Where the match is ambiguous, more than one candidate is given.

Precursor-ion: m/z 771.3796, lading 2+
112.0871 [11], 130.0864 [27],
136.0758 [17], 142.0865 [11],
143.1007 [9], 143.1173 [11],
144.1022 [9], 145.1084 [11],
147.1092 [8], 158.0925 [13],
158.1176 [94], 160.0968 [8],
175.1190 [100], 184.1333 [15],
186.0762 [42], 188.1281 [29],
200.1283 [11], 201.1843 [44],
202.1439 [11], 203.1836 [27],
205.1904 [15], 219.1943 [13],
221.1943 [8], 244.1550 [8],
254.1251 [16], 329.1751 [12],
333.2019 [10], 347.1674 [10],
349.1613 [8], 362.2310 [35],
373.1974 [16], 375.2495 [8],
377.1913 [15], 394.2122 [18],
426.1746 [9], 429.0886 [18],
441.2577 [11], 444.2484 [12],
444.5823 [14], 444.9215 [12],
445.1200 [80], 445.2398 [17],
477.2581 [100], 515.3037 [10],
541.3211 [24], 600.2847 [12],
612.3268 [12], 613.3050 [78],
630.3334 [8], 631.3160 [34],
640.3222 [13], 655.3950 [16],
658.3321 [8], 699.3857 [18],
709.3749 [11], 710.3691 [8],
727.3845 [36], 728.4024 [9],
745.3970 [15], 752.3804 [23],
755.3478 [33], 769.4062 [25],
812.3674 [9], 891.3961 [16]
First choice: (+304.21)-GDYDGIGGRGDR
How sure: 99%
Theoretical neutral mass: 1540.7537 Da
Neutral mass: 1540.745 Da
Order not shown by the fragments: I6-R9, G10-D11
Peak labels:
* 112.0871 = imm(R-17)
* 136.0758 = imm(Y)
* 158.0925 = y1-17
* 175.1190 = y1
* 347.1674 = y3
* 362.2310 = b1
* 394.2122 = y8(2+)
* 477.2581 = b2
* 600.2847 = y6-17
* 612.3268 = a3
* 640.3222 = b3
* 755.3478 = b4
* 769.4062 = y8-18
* 812.3674 = b5

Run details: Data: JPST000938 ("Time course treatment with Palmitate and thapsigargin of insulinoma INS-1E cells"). The sample derives from Rattus rattus. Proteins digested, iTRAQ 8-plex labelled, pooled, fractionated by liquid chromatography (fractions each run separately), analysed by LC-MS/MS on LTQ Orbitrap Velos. Sample details: material: INS-1E insulinoma cells; strain: INS-1E. Enzyme: trypsin. Mass spectrometer: LTQ Orbitrap Velos. Fragmentation method: HCD.